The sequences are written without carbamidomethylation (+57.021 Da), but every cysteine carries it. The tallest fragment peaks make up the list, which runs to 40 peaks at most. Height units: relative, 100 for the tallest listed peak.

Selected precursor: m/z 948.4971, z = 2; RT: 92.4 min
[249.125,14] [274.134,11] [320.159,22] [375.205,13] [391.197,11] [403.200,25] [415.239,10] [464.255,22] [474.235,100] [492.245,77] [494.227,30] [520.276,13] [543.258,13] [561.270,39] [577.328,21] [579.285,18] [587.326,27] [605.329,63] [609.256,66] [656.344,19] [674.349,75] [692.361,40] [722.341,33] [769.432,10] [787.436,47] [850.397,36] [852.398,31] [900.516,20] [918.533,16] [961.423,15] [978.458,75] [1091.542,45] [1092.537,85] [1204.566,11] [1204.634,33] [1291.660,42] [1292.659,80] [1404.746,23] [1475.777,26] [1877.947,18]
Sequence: TATFAISILQQLDMESK
Est. probability: 0.98
Intensity explained: 70%
Bonds covered: 10 of 16
Assigned peaks: y(4) at 494.227, y(5) at 609.256, y(6) at 722.341, y(7) at 850.397, y(8) at 978.458, y(9) at 1091.542, y(10) at 1204.634, y(11) at 1291.660, y(12) at 1404.746, y(13) at 1475.777, b(5) at 492.245, b(6) at 605.329, b(7) at 692.361, b(9) at 918.533, y(8)-NH3 at 961.423, b(4)-H2O at 403.200, b(5)-H2O at 474.235, b(6)-H2O at 587.326, b(7)-H2O at 674.349, b(8)-H2O at 787.436, b(9)-H2O at 900.516, int TF at 249.125, int ATF at 320.159, int ATFA at 391.197

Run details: The sample material stems from Adineta vaga. Sample conditions: material: whole animal soluble protein extract. Cleavage enzyme: trypsin. Acquired on timsTOF Pro.